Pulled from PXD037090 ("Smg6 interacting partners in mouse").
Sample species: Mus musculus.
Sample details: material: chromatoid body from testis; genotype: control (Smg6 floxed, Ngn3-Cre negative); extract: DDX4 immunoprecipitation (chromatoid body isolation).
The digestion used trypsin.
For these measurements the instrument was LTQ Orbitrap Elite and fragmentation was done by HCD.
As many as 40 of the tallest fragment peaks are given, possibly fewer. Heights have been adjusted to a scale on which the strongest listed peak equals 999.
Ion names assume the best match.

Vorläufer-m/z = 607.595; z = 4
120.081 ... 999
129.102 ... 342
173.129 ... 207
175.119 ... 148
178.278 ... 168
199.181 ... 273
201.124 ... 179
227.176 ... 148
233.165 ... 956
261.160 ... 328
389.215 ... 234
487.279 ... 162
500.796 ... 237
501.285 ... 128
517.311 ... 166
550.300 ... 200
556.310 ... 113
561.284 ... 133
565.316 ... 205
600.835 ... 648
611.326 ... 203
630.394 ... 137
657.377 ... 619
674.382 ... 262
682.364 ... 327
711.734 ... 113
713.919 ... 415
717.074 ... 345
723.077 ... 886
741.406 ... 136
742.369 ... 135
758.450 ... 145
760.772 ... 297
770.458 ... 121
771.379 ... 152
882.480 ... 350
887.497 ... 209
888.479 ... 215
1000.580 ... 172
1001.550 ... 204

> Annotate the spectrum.
389.22 is y(4) | 517.31 is y(5) | 630.39 is y(6) | 758.45 is y(7) | 887.50 is y(8) | 1000.58 is y(9) | 500.80 is y(9)(2+) | 565.32 is y(10)(2+) | 600.84 is y(11)(2+) | 657.38 is y(12)(2+) | 713.92 is y(13)(2+) | 770.46 is y(14)(2+) | 723.08 is y(19)(3+) | 760.77 is y(20)(3+) | 261.16 is b(2) | 1001.55 is b(8) | 129.10 is y(1)-H2O | 556.31 is y(10)-H2O(2+) | 233.17 is a(2) | 199.18 is internal-IL-CO | 227.18 is internal-IL | 120.08 is immonium F

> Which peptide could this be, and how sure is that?
FLEQQNKILLAELEQLKGQGK - 99%

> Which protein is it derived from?
Vimentin (Vim, P20152), residues 123 to 143.

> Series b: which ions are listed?
b2 and b8.

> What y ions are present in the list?
y4, y5, y6, y7, y8, y9, y10, y11, y12, y13, y14, y19 and y20.